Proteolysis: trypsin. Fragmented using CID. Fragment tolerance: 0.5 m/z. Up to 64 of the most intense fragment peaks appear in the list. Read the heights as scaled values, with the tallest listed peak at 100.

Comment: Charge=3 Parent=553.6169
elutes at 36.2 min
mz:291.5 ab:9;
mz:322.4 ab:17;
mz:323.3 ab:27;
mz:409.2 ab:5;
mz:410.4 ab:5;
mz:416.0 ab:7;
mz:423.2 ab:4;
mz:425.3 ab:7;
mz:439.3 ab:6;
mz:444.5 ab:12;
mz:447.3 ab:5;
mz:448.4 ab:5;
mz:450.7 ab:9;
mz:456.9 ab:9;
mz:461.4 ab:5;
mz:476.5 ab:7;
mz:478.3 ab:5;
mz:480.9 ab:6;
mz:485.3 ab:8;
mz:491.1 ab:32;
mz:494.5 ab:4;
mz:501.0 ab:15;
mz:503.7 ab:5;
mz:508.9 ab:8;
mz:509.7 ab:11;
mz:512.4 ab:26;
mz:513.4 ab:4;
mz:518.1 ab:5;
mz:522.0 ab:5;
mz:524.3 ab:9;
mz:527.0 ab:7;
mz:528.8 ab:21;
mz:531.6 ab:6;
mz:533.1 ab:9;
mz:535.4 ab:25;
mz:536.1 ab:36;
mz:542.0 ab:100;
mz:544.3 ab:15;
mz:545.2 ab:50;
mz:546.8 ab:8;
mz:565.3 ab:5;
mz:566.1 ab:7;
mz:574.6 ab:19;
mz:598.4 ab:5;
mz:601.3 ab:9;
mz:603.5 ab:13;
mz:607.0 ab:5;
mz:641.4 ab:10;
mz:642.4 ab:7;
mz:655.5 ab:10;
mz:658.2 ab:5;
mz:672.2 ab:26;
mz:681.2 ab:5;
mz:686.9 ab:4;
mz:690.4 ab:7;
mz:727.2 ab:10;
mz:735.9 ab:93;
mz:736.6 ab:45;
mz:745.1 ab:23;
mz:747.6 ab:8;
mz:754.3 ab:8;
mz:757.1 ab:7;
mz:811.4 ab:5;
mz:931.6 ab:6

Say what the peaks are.
y10-H2O^2+ = 444.5; y4 = 447.3; b9^2+ = 456.9; b10^2+ = 485.3; y11-H2O^2+ = 501.0; y11^2+ = 509.7; b5 = 512.4; b5 isotope = 513.4; b11^2+ = 528.8; y12^2+ = 574.6; y6 = 603.5; b13^2+ = 607.0; b6 = 641.4; b14-H2O^2+ = 655.5; y14^2+ = 681.2; y7 = 690.4; y15-H2O^2+ = 735.9; y15^2+ = 745.1; y8 = 747.6; b16^2+ = 757.1; b8 = 811.4

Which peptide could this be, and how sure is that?
#1 AVQNVEIGTGSGVDGQK: 99%

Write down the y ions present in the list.
y4, y6, y7, y8, y11, y12, y14 and y15.

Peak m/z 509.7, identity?
Peak at m/z 509.7, assigned y11^2+: the last 11 residues (IGTGSGVDGQK), charge 2+.

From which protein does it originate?
Arabinoxylan arabinofuranohydrolase (SAMN02745229_01657, A0A1M5YP39, Butyrivibrio fibrisolvens), residues 547 to 563.

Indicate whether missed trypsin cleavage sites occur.
No missed cleavages.